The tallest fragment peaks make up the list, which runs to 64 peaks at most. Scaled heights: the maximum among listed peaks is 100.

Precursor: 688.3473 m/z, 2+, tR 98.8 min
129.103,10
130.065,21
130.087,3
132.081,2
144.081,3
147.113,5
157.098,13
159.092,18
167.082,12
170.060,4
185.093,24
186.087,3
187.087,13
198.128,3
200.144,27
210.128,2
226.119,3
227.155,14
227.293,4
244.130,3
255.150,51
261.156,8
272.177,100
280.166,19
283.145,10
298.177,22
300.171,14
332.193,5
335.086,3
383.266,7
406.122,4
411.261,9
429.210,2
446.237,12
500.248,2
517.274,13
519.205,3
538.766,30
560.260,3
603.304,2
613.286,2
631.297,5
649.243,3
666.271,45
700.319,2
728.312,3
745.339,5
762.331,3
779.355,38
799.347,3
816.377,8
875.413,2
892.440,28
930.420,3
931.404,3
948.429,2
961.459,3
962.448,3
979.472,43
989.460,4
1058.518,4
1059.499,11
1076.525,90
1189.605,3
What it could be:
- WLPSLLC(+45.99)ANANK: 99%
Molecular formula: C61H98N16O16S2
Intensity explained: 75%
Bond coverage: 11 of 11
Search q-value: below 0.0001
Precursor neutral mass: 1374.680 Da
Order not shown by the fragments: none
Assigned peaks:
129.103	y1-H2O
130.087	y1-NH3
147.113	y1
157.098	internal PS-CO
159.092	immonium W
167.082	internal PS-H2O
185.093	internal PS
186.087	internal AN
244.130	y2-NH3
261.156	y2
272.177	a2
280.166	internal LPS-H2O
298.177	internal LPS
300.171	b2
332.193	y3
335.086	internal C(+45.99)AN
406.122	internal C(+45.99)ANA
411.261	internal LPSL
429.210	y4-NH3
446.237	y4
500.248	y5-NH3
517.274	y5
538.766	y10^2+
560.260	internal PSLLC(+45.99)
631.297	internal PSLLC(+45.99)A
649.243	y6-NH3
666.271	y6
762.331	y7-NH3
779.355	y7
875.413	y8-NH3
892.440	y8
961.459	y9-H2O
962.448	y9-NH3
979.472	y9
1058.518	y10-H2O
1059.499	y10-NH3
1076.525	y10
1189.605	y11

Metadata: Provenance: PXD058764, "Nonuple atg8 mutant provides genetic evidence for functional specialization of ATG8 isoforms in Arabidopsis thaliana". Organism(s): Arabidopsis thaliana. Sample details: strain: Col-0; material: seedlings, 7-day-old; extract: streptavidin pull-down of biotinylated proteins, on-bead trypsin digest. Proteolytic enzyme: trypsin. Measured on Orbitrap Exploris 480 (HCD).